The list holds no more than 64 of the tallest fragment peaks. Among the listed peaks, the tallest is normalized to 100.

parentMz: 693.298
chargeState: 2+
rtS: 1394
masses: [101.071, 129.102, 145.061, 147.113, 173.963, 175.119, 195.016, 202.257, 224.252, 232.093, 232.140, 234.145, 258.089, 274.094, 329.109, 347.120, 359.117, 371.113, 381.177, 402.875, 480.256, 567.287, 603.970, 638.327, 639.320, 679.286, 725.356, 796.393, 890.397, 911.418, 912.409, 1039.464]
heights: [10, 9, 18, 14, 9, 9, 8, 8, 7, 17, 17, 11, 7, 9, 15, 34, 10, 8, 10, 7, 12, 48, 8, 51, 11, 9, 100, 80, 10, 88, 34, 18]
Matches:
- SGSDQDASASTFGR [99%]
Modified residues: none; Monoisotopic mass: 1384.5855 Da; Bond coverage: 11 of 13; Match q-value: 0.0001; From protein: WD domain, G-beta repeat-containing protein (TGGT1_214200, S7UR27); Species: Toxoplasma gondii
Identified fragments: 101.071 imm(Q), 145.061 b2, 175.119 y1, 232.093 b3, 232.140 y2, 329.109 b4-H2O, 347.120 b4, 359.117 DQD internal, 480.256 y4, 567.287 y5, 638.327 y6, 725.356 y7, 796.393 y8, 911.418 y9

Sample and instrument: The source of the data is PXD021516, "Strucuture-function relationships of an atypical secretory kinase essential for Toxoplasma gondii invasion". The sample was taken from Toxoplasma gondii GT1. Proteins were digested with trypsin. These spectra were measured on Q Exactive Plus.